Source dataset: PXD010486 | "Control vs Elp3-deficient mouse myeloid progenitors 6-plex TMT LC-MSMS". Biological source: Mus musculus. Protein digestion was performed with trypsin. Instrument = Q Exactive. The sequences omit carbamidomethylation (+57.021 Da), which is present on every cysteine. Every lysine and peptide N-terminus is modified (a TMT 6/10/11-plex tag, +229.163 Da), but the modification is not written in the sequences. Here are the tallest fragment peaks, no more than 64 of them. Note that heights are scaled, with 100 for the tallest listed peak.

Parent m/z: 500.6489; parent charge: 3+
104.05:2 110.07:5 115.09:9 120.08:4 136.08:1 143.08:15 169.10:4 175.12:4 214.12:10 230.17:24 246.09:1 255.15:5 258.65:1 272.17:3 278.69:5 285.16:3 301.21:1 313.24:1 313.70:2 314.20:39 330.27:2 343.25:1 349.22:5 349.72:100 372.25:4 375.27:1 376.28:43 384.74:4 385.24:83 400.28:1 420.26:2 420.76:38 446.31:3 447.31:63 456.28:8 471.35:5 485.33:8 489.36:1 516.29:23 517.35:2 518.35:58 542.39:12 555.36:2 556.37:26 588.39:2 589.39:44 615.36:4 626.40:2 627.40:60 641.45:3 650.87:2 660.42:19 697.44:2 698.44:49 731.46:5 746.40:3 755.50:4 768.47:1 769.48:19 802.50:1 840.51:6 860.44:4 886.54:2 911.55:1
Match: AAIAAAAAAAAAK
ID confidence: high, 99%
Also possible: -
Error: +0.8 ppm
Share of listed intensity explained: 54%
Bond coverage: 12 of 12
Protein match: Large ribosomal subunit protein eL14 (Rpl14, Q9CR57)
Precursor neutral mass: 1498.925 Da
Stretches of unproven order: none
Assignments:
mz,ion
115.09,int. AA-CO
143.08,int. AA
214.12,int. AAA
230.17,intact tag
285.16,int. AAAA
301.21,b1
372.25,b2
376.28,y1
447.31,y2
485.33,b3
518.35,y3
556.37,b4
589.39,y4
627.40,b5
660.42,y5
698.44,b6
731.46,y6
769.48,b7
802.50,y7
840.51,b8
911.55,b9